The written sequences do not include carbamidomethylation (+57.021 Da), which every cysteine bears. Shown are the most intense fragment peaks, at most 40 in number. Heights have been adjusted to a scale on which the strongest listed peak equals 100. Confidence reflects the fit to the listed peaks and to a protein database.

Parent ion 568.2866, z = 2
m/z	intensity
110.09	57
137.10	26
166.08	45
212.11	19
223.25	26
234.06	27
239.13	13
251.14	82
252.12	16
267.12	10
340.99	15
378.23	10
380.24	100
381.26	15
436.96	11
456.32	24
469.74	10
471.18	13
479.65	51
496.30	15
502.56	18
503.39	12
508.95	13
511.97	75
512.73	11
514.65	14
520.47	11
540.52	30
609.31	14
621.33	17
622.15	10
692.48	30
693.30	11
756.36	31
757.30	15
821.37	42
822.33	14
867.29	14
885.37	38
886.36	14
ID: IHEATGM(ox)PAGK(+8) [0.99]
Formula: C41[13C]6H78N12[15N]2O16S | Theoretical neutral mass: 1134.5583 Da | Bonds covered: 6 of 10 | Protein's organism: Homo sapiens | Observed mass: 1134.559 Da
Labelled peaks:
212.11: y2
380.24: y4
756.36: y8
885.37: y9
511.97: y10^2
251.14: b2
609.31: b6
137.10: y1-H2O
223.25: a2
110.09: imm(H)
381.26: y4 isotope
757.30: y8 isotope
886.36: y9 isotope

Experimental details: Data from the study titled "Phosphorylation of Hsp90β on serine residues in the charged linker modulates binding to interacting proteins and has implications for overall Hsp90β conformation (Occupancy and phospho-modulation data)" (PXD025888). The material is from Homo sapiens. Analysis was carried out on Orbitrap Fusion. Fragment masses are of low resolution, good to about 0.5 m/z.